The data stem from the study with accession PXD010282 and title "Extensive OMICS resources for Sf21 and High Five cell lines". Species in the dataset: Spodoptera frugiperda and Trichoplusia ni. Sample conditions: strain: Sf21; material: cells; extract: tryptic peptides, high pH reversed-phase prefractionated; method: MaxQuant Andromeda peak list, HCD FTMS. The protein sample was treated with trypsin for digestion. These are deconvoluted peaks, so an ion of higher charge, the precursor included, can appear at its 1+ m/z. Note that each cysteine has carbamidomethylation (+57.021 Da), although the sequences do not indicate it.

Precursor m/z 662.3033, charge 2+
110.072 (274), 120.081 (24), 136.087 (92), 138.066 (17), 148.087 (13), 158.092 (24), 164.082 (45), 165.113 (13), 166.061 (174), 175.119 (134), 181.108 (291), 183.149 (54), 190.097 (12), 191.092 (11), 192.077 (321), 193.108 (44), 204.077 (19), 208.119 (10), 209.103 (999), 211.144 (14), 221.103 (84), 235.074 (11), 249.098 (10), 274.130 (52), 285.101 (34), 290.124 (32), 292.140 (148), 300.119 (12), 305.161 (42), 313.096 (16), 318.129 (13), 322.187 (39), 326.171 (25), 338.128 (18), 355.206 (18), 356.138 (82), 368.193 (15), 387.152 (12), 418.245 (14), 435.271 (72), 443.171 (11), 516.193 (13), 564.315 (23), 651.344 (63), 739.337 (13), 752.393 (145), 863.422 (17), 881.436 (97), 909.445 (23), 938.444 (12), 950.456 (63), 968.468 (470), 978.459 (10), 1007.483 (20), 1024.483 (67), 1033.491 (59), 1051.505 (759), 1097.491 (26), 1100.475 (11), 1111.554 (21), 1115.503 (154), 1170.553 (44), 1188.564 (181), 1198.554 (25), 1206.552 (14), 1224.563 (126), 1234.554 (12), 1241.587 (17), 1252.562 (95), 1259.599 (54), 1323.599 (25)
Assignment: AHM[Oxidation]SETSEIFR
Match probability: 99%
Modifications: oxidation on M3
Elemental formula: C55H86N16O20S
Error: -0.3 ppm
Explained intensity: 73%
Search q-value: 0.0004
Order not shown by the fragments: none
Marked peaks:
| m/z | ion |
|---|---|
| 110.072 | H immonium |
| 120.081 | F immonium |
| 158.092 | y1-NH3 |
| 175.119 | y1 |
| 181.108 | a2 |
| 191.092 | b2-H2O |
| 209.103 | b2 |
| 235.074 | int(M[Oxidation]S) |
| 285.101 | int(HM[Oxidation]) |
| 292.140 | b3-CH4SO |
| 300.119 | int(SET-H2O) |
| 305.161 | y2-NH3 |
| 318.129 | int(SET) |
| 322.187 | y2 |
| 338.128 | b3-H2O |
| 356.138 | b3 |
| 418.245 | y3-NH3 |
| 435.271 | y3 |
| 443.171 | b4 |
| 564.315 | y4 |
| 651.344 | y5 |
| 752.393 | y6 |
| 863.422 | y7-H2O |
| 881.436 | y7 |
| 950.456 | y8-H2O |
| 968.468 | y8 |
| 1051.505 | y9-CH4SO |
| 1097.491 | y9-H2O |
| 1115.503 | y9 |
| 1188.564 | y10-CH4SO |
| 1234.554 | y10-H2O |
| 1252.562 | y10 |
| 1323.599 | prec |